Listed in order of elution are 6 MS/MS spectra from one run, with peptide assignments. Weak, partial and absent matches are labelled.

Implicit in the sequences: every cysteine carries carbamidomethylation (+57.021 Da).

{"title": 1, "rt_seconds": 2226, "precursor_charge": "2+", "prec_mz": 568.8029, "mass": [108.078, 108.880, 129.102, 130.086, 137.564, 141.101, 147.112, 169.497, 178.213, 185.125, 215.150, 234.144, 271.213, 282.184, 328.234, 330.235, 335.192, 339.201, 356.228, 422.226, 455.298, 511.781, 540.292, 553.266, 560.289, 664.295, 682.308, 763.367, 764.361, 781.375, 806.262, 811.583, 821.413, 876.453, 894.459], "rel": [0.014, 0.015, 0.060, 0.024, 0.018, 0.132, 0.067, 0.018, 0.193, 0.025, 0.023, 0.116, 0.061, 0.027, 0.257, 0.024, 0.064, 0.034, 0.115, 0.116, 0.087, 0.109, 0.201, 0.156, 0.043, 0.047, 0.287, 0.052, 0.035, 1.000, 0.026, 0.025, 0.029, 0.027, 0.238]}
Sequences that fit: unknown

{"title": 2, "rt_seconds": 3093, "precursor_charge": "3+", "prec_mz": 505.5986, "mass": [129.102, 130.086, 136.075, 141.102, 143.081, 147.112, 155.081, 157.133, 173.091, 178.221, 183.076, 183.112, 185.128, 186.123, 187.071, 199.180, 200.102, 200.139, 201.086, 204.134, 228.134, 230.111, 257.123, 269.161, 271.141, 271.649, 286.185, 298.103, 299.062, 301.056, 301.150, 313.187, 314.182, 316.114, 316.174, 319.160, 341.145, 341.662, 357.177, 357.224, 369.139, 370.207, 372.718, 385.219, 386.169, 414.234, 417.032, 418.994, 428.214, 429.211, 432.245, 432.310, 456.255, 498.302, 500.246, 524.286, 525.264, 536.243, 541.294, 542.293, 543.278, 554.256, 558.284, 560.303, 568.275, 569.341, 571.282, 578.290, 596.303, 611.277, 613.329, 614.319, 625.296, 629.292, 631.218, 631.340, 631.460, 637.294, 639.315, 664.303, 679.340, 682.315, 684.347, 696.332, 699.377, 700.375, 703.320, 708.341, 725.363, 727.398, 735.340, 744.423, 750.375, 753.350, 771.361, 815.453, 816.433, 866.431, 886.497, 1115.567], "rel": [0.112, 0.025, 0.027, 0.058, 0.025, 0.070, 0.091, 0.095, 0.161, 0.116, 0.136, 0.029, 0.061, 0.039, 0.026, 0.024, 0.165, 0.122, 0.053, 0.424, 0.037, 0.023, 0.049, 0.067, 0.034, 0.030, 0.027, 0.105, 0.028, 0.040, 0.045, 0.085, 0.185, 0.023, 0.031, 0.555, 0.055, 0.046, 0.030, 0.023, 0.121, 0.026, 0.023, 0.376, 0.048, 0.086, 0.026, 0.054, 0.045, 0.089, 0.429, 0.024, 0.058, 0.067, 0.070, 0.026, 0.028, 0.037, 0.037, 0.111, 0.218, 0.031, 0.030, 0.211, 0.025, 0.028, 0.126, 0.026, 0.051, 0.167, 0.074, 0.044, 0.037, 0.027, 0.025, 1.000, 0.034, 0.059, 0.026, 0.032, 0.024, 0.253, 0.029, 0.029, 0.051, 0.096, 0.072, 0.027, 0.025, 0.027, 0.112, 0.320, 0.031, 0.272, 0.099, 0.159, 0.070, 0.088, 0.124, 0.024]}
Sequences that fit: not identified

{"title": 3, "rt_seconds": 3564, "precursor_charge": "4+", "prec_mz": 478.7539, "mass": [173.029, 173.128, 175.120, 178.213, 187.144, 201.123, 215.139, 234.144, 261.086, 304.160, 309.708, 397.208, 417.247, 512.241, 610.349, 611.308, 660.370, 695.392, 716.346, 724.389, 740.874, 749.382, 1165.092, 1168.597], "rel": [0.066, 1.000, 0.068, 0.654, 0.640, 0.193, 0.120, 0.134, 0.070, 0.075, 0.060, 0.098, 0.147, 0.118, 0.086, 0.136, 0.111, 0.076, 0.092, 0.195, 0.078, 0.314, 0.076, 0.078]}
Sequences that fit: no reliable match

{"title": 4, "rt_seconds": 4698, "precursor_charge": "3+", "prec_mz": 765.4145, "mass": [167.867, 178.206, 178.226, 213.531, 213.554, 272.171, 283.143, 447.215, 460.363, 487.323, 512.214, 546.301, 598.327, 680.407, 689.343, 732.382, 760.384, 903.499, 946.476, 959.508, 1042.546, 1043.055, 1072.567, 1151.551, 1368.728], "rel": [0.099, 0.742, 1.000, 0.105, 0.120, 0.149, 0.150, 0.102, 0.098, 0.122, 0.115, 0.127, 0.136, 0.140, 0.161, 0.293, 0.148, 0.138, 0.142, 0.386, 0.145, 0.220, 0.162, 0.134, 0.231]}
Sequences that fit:
- IPPAIK[GG]SANSELGGIWSVGQR - 0.60
Ions assigned:
546.30  y(5)
732.38  y(6)
959.51  y(9)
1042.55  y(19)++
1043.06  y(19)++ M+1

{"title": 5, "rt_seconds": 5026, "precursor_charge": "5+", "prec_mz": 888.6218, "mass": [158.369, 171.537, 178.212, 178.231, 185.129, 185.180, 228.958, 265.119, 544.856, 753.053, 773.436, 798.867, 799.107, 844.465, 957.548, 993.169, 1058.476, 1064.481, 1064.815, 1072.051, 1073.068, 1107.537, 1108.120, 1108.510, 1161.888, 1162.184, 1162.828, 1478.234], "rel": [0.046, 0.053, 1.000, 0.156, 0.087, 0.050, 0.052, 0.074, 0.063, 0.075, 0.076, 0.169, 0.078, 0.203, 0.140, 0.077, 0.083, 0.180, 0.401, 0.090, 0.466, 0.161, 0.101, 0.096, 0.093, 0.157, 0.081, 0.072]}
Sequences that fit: no reliable match

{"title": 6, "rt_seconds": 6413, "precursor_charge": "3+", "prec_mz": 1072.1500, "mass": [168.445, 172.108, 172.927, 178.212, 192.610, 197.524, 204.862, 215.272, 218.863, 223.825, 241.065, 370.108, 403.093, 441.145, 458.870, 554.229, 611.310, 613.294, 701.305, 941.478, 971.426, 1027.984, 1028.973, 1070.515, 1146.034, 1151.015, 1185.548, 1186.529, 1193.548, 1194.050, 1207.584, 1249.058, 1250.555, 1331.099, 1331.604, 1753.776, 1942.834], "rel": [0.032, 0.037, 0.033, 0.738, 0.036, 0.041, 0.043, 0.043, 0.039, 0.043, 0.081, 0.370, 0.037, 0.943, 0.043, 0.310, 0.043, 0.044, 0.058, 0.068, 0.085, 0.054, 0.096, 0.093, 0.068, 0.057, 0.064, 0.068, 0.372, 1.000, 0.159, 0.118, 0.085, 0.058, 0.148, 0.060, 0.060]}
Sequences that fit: no peptide assigned

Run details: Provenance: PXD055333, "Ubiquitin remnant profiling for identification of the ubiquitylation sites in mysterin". The analysed material came from Homo sapiens. Sample conditions: strain: HEK293T; material: cells; genotype: mysterin RING finger mutant (H4014N) overexpression; extract: K-ε-GG ubiquitin remnant peptide enrichment. The peptides result from digestion with trypsin. Instrument used: Orbitrap Fusion Lumos. Fragmentation used: HCD.